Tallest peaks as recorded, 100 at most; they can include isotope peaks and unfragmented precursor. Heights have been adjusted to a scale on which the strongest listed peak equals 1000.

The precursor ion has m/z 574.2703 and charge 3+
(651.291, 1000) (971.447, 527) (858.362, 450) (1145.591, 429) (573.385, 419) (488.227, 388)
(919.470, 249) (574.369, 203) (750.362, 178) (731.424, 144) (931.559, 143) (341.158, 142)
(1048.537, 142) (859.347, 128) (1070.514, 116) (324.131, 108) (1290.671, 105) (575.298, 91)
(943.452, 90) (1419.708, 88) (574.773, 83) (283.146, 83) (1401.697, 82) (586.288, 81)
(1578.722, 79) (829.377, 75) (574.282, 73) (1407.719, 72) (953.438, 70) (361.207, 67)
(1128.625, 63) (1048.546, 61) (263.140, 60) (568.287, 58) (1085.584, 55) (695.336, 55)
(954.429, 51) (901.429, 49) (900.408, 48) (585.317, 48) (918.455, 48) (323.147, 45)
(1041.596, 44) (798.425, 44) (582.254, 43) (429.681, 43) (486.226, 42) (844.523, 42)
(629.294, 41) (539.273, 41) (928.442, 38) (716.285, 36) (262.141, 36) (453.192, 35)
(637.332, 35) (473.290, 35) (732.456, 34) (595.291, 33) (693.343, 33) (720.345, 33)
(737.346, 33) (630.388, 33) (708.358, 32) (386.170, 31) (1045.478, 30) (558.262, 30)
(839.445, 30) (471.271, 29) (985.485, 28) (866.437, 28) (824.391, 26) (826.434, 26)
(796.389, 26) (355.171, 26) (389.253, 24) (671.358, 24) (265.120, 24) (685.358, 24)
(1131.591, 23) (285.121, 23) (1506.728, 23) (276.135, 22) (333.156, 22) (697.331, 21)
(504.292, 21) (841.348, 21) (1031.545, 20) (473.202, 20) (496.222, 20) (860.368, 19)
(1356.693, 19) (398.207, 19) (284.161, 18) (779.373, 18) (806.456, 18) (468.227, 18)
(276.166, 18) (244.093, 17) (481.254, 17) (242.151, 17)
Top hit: AANEKDGGDLVYFQGH
Posterior probability: 0.99
Not ruled out: none found
Mods: none
Theoretical neutral mass: 1719.7853 Da
Intensity explained: 43%
Bonds covered: 8 of 15
Precursor neutral mass: 1719.789 Da
Specificity: one end was not made by the enzyme
Stretches of unproven order: N3-E4, K5-D6, G7-D9, Q14-H16
Ion assignments: {"244.093": "NE internal", "263.140": "VY internal", "276.135": "FQ internal", "323.147": "y3-H2O", "324.131": "y3-NH3", "333.156": "FQG internal", "341.158": "y3", "386.170": "b4", "429.681": "b9++", "486.226": "b10++", "488.227": "y4", "496.222": "YFQG internal", "629.294": "b6", "651.291": "y5", "750.362": "y6", "858.362": "b9", "943.452": "a10", "953.438": "b10-H2O", "954.429": "b10-NH3", "971.447": "b10", "1070.514": "b11", "1578.722": "y14"}

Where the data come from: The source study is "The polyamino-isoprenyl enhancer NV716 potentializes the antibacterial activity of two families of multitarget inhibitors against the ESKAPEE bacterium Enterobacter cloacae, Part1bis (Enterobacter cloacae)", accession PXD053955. The sample derives from Enterobacter cloacae. Sample conditions: strain: ATCC 23355; material: cell lysate; extract: streptavidin enrichment of click-labelled proteins. Peptides were generated by digestion with trypsin. Run on Q Exactive Plus. Fragment peaks have been charge-reduced to 1+ wherever their charge could be determined.